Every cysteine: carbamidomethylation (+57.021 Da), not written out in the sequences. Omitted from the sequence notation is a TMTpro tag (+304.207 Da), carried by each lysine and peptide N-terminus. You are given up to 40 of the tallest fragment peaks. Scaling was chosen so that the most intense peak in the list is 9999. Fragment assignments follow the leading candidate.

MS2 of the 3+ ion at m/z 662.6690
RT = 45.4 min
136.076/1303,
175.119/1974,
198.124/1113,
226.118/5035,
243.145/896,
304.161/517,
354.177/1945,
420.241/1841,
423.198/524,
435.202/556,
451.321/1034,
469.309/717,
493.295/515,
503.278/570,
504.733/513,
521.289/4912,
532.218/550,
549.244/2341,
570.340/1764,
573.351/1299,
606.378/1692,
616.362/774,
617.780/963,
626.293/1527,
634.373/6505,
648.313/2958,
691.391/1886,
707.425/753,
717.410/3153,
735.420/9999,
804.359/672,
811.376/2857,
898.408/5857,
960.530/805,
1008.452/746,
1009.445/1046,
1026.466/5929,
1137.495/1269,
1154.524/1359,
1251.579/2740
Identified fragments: y1 at 175.119, y2 at 304.161, y3 at 435.202, y4 at 549.244, y5 at 648.313, y6 at 811.376, y7 at 898.408, y8 at 1026.466, y9 at 1154.524, y10 at 1251.579, y10^2 at 626.293, b1 at 420.241, b2 at 521.289, b3 at 634.373, b4 at 735.420, b6 at 960.530, y4-NH3 at 532.218, y8-H2O at 1008.452, y8-NH3 at 1009.445, y8-H2O^2 at 504.733, y9-NH3 at 1137.495, y10-NH3^2 at 617.780, b2-H2O at 503.278, b3-H2O at 616.362, b4-H2O at 717.410, a2 at 493.295, a3 at 606.378, a4 at 707.425, int. PQ-CO at 198.124, int. PQ at 226.118, int. PQQ at 354.177, immonium Y at 136.076
Rank 1: DTITPQQSYVNMER (confidence 99%)
Mods: only the fixed ones
Calculated monoisotopic mass: 1984.9849 Da
Mass error: +0.1 ppm
Bonds covered: 13 of 13
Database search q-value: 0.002
From protein: Protein PALS2 (Pals2, Q9JLB0)
Protein positions: 210-223
Species: Mus musculus
Neutral mass: 1984.985 Da
Order not fixed by the main ion series: none

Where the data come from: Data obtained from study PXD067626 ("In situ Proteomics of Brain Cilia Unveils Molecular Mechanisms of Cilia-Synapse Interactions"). Sample origin: Mus musculus. Enzyme: trypsin. Fragmentation was carried out by HCD.